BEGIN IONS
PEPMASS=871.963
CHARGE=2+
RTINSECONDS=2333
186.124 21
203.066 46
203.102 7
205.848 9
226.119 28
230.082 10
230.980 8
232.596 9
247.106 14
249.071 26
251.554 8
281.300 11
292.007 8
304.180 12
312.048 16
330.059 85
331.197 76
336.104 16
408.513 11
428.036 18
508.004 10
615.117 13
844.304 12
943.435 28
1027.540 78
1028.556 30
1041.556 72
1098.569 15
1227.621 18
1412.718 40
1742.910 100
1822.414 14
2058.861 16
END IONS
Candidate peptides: {"RGPAIAQAFDAEGKPSK": "90%"}
Mods: none
Chemical formula: C76H123N23O24
Calculated monoisotopic mass: 1741.9111 Da
Intensity explained: 40%
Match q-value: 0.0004
Observed mass: 1741.911 Da
Stretches of unproven order: R1-D10, G13-K14, P15-K17
Annotation: y3 +PSK = 331.197, b10 = 1027.540, b11 +A = 1098.569, b12 +E = 1227.621, b14 +GK = 1412.718, parent = 1742.910, internal GPA = 226.119

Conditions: Proteins were cut into peptides with trypsin.